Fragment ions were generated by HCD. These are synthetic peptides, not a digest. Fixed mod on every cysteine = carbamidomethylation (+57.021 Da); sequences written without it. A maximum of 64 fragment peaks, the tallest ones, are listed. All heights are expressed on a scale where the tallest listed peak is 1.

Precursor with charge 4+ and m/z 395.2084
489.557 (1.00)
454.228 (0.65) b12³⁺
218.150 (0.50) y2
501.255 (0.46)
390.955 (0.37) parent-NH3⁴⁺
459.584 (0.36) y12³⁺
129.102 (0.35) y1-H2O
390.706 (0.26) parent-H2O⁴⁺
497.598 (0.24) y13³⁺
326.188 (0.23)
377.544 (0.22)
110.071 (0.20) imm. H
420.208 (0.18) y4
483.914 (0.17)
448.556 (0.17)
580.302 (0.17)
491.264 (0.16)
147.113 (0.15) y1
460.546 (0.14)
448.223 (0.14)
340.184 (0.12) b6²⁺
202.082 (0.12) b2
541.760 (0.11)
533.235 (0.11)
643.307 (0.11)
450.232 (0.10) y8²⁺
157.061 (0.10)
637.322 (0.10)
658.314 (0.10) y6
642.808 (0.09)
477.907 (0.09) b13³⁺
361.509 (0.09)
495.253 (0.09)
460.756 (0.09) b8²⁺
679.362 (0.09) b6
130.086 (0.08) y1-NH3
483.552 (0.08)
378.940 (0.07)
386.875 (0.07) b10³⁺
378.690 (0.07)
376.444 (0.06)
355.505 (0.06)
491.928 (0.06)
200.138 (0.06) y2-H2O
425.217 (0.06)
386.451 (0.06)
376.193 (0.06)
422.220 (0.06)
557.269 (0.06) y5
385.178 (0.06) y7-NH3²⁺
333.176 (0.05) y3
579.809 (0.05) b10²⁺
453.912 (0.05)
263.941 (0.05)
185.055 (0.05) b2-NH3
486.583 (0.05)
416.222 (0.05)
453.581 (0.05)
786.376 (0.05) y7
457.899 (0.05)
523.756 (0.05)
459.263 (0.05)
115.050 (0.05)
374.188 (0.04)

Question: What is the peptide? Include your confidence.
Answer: SNLRAHLQTHSDAK, confident

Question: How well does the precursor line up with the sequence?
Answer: The m/z calculates to 395.2090, so the error is -1.6 ppm.

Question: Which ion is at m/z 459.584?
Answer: m/z 459.584 corresponds to y12³⁺, i.e. the last 12 residues (LRAHLQTHSDAK), charge 3+.